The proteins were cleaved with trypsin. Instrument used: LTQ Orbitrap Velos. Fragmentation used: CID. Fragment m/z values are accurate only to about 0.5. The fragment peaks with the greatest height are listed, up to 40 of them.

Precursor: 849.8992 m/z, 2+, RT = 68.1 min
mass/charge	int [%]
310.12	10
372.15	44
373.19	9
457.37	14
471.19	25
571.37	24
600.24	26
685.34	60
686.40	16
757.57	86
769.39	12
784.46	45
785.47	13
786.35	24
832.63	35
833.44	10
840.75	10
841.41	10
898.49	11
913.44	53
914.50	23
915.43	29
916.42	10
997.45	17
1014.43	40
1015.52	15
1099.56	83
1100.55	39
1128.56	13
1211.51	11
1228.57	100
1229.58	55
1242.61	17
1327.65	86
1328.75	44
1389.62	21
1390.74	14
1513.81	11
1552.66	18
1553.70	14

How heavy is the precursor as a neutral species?
The neutral mass is 1697.784 Da, from (m/z − 1.00728) × 2.

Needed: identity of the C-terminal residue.
The residue is lysine (K).

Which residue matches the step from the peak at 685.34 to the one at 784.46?
The separation is 99.12, consistent with valine (V) at residue mass 99.07.

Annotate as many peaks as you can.
310.12 = y2 | 372.15 = b3 | 373.19 = b3 isotope | 457.37 = y3 or y7^2 | 471.19 = b4 | 571.37 = y4 | 600.24 = b5 | 685.34 = y5 | 686.40 = y5 isotope | 757.57 = y11^2 | 769.39 = b6-17 | 784.46 = y6 | 785.47 = y6 isotope | 786.35 = b6 | 840.75 = precursor-18^2 | 913.44 = y7 | 914.50 = y7 isotope | 915.43 = b7 | 916.42 = b7 isotope | 997.45 = b8-17 | 1014.43 = b8 | 1015.52 = b8 isotope | 1099.56 = y8 | 1100.55 = y8 isotope | 1128.56 = b9 | 1211.51 = y9-17 | 1228.57 = y9 | 1229.58 = y9 isotope | 1242.61 = b10 | 1327.65 = y10 | 1328.75 = y10 isotope | 1389.62 = b11 | 1390.74 = b11 isotope | 1513.81 = y11 | 1552.66 = b12 | 1553.70 = b12 isotope

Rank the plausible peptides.
- NAWVEWEVNNFYK: 99%

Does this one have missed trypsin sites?
No site was missed.

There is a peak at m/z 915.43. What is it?
The ion b7 gives the peak at m/z 915.43; it corresponds to the first 7 residues (NAWVEWE), charge 1+.

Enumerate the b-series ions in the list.
b3, b4, b5, b6, b7, b8, b9, b10, b11 and b12.

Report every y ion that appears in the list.
y2, y4, y5, y6, y7, y8, y9, y10 and y11.